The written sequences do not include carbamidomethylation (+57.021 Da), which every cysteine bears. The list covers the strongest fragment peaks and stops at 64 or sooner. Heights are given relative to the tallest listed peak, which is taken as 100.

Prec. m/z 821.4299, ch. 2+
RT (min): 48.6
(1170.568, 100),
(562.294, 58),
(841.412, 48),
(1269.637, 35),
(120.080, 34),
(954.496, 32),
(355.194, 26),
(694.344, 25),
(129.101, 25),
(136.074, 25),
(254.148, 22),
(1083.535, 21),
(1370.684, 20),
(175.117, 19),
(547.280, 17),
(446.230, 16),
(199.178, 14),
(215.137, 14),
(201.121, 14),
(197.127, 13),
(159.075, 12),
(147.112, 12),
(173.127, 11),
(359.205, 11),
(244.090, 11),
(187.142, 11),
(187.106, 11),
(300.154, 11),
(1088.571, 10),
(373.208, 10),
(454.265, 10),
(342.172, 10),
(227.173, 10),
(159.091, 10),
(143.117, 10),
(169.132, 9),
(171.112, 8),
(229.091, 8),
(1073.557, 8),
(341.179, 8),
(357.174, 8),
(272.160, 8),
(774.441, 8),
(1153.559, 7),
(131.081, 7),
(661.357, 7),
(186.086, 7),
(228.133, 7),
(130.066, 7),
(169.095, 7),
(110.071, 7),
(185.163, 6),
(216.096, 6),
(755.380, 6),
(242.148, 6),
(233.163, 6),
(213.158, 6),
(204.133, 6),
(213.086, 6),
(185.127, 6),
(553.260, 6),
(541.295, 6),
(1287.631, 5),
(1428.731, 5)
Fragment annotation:
- y1+ +R, 175.117
- y3+ +PS, 359.205
- y4+ +S, 446.230
- y5+ +T, 547.280
- y6+ +F, 694.344
- y7+ +F, 841.412
- y8+ +I, 954.496
- y9+ +E, 1083.535
- y10+ +S, 1170.568
- y11+ +V, 1269.637
- y12+ +T, 1370.684
- b2+ +GT, 159.075
- b3+ +L, 272.160
- b4+ +T, 373.208
- y3-NH3+, 342.172
- b3-H2O+, 254.148
- b4-H2O+, 355.194
- b5-H2O+, 454.265
- b6-H2O+, 541.295
- a2+, 131.081
- internal VS-H2O, 169.095
- internal TV-CO, 173.127
- internal VS, 187.106
- internal TL-CO, 187.142
- internal TL-H2O, 197.127
- internal TV, 201.121
- internal TL, 215.137
- Imm-F, 120.080
Candidate peptides:
* GTLTVSEIFFTSPSR 99%
Elemental formula: C74H116N18O24
Theoretical neutral mass: 1640.8410 Da
Error: +2.6 ppm
Explained intensity: 61%
Bond coverage: 12 of 14
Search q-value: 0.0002
Residues whose order the peaks leave open: G1-T2, P13-S14

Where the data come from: The study tests how 312 therapeutic compounds affect the metaproteomes of six ex vivo cultured human gut microbiota, looking at functional redundancy and antimicrobial resistance proteins. This deposit holds two label-free runs from the drug-screen plates. Recorded for this sample: organism: human gut metagenome; material: feces (ex vivo cultured gut microbiota). Digestion enzyme: trypsin. Setup: Orbitrap Exploris 480, HCD.